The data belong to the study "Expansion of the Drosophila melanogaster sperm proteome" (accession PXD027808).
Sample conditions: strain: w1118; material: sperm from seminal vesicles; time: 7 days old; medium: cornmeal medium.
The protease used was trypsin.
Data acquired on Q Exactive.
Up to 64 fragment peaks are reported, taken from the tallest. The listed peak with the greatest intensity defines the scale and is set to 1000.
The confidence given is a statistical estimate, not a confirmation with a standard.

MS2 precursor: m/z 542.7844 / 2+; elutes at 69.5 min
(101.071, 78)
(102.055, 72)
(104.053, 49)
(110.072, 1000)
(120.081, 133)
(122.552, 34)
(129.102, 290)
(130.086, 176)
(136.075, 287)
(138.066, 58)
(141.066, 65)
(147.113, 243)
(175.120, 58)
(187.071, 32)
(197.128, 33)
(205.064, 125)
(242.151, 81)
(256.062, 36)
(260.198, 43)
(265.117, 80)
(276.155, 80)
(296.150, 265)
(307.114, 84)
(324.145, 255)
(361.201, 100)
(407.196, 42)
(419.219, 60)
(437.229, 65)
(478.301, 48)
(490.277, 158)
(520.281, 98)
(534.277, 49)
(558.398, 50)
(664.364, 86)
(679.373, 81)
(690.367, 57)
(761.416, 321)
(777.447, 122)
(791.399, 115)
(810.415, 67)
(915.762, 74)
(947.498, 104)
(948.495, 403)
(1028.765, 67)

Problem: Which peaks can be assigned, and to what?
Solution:
* 147.113 = y1 +K
* 276.155 = y2 +E
* 407.196 = y3 +M
* 520.281 = y4 +L
* 761.416 = y6 +LQ
* 947.498 = y7 +W
* 324.145 = b2 +HW
* 437.229 = b3 +L
* 129.102 = y1-H2O
* 130.086 = y1-NH3
* 419.219 = b3-H2O
* 791.399 = b6-H2O
* 296.150 = a2
* 242.151 = int LQ
* 101.071 = imm. Q
* 102.055 = imm. E
* 104.053 = imm. M
* 110.072 = imm. H

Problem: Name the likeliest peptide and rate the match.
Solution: HWLQLMEK [99%]

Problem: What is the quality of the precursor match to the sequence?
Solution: The mass error is +0.7 ppm, as the calculated m/z is 542.7840.

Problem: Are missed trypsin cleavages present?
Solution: Missed sites: 0.

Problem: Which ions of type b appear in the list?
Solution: b2 and b3.

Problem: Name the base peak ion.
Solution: The signal at m/z 110.072 is annotated imm. H: the immonium ion of histidine.